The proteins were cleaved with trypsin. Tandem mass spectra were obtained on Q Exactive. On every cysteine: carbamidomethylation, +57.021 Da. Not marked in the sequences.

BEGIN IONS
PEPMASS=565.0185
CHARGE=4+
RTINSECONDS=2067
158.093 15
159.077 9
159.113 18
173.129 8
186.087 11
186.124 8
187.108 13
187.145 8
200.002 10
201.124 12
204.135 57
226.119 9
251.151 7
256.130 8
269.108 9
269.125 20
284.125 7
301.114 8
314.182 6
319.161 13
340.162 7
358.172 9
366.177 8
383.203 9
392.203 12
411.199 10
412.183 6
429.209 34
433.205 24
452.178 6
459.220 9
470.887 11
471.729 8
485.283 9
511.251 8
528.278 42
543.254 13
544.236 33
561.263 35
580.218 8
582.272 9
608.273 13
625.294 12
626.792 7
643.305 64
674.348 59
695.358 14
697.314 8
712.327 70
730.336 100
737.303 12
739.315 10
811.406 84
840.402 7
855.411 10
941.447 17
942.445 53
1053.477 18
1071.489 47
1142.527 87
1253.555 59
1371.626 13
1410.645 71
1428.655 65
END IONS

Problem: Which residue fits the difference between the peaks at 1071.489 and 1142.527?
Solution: Delta = 71.038; match: alanine (A) (residue mass 71.037).

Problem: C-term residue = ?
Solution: Lysine, i.e. K.

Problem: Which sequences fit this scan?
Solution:
- KNADVDSVGTQAEMHLQNN(deam)GK, confident, 99%

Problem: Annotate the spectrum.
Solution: 158.093 internal NA-CO; 159.077 internal GT; 186.087 internal NA; 186.124 y2-H2O; 187.108 y2-NH3; 204.135 y2; 226.119 b2-NH3; 251.151 internal HL; 256.130 b5-NH3++; 269.108 internal MH; 301.114 internal NAD; 314.182 b3; 319.161 y3; 358.172 internal GTQA; 411.199 b4-H2O; 412.183 b4-NH3; 429.209 b4; 433.205 y4; 471.729 y8++; 511.251 b5-NH3; 528.278 b5; 544.236 y5-NH3; 561.263 y5; 625.294 b6-H2O; 626.792 y11-H2O++; 643.305 b6; 674.348 y6; 712.327 b7-H2O; 730.336 b7; 811.406 y7; 942.445 y8; 1053.477 y9-H2O; 1071.489 y9; 1142.527 y10; 1253.555 y11-NH3; 1371.626 y12; 1410.645 y13-H2O; 1428.655 y13

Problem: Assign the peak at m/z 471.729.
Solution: The peak at m/z 471.729 is y8++: the last 8 residues (MHLQNNGK), charge 2+.